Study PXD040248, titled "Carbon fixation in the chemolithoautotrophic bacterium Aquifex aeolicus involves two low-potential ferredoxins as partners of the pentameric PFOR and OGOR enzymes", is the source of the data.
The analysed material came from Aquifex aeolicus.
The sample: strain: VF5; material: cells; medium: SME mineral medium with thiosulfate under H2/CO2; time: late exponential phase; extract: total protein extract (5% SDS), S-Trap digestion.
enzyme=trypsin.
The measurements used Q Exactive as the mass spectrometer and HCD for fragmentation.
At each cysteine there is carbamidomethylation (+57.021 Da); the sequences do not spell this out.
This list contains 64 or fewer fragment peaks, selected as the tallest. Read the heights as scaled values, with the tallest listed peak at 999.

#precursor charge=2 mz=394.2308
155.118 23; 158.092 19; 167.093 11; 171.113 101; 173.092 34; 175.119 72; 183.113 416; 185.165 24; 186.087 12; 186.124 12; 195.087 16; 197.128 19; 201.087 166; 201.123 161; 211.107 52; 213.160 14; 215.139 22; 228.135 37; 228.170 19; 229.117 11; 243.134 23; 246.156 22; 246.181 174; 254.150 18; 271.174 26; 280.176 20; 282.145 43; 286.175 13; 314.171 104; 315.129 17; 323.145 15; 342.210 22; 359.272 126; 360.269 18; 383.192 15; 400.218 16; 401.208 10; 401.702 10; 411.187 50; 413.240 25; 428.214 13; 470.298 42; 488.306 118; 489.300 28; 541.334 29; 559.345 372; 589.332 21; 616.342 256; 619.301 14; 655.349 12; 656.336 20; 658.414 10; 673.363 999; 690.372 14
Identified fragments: y2 +VK (246.181) | y4 +EI (488.306) | y5 +A (559.345) | y5++ (280.176) | y6 +V (658.414) | b2 +EV (229.117) | y2-H2O (228.170) | y4-H2O (470.298) | y5-H2O (541.334) | y5-H2O++ (271.174) | b2-H2O (211.107) | b3-H2O (282.145) | b4-H2O (411.187) | a2 (201.123) | internal AEI (314.171) | internal VAEI (413.240)
Putative peptide: EVAEIVK, tentative, 50%; else EVAELVK, tentative, 50%
Leucine and isoleucine cannot be told apart here.
Further peaks fit a co-eluting peptide: IGGAELAR [z=2] - b2 (171.113) | y1 (175.119) | b3 (228.135) | y2 (246.156) | b5 (428.214) | y6 (616.342) | y7 (673.363)